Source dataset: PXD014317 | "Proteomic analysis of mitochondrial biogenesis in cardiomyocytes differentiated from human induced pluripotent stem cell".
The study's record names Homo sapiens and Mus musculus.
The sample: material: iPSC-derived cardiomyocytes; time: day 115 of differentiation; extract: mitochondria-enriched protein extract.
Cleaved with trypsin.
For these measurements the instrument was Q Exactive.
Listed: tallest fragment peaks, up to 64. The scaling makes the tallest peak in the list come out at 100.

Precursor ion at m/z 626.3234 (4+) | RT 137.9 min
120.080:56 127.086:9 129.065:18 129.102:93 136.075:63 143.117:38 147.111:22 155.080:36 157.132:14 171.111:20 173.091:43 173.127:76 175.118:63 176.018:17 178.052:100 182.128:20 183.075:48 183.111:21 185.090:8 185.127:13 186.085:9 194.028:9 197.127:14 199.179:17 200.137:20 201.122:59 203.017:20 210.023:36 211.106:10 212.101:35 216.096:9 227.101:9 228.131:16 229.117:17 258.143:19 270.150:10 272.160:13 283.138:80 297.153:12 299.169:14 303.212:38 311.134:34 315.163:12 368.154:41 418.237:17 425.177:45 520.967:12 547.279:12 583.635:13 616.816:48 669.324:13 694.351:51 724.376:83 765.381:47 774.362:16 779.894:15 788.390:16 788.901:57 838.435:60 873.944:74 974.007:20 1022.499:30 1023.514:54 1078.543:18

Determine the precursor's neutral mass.
It comes to 2501.264 Da, via (m/z − 1.00728) × 4.

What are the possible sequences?
EAGAGGLSIAVEGPSKAEIAFEDRK
ID confidence: 99%

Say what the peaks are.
{"147.111": "y1 +K", "303.212": "y2 +R", "418.237": "y3 +D", "547.279": "y4 +E", "694.351": "y5 +F", "765.381": "y6 +A", "1078.543": "y9 +AEI", "724.376": "y13(2+)", "788.901": "y14(2+) +E", "838.435": "y15(2+) +V", "873.944": "y16(2+) +A", "974.007": "y18(2+) +SI", "129.102": "y1-H2O", "779.894": "y14-H2O(2+)", "183.075": "b2-H2O", "311.134": "b4-H2O", "368.154": "b5-H2O", "425.177": "b6-H2O", "173.091": "a2", "186.085": "internal-GAG", "228.131": "internal-GGL", "258.143": "internal-GLS", "272.160": "internal-SIA", "299.169": "internal-AGGL", "315.163": "internal-GGLS", "120.080": "immonium F"}

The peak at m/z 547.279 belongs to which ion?
The peak at m/z 547.279 is assigned to y4, which represents the last 4 residues (EDRK), charge 1+.

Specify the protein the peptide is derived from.
Filamin-C (FLNC, Q14315, Homo sapiens), residues 2341 to 2365 (other genes whose proteins hold it: 1).

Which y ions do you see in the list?
y1, y2, y3, y4, y5, y6, y9, y13, y14, y15, y16 and y18.

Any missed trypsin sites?
Missed sites: 2, after K16 and R24.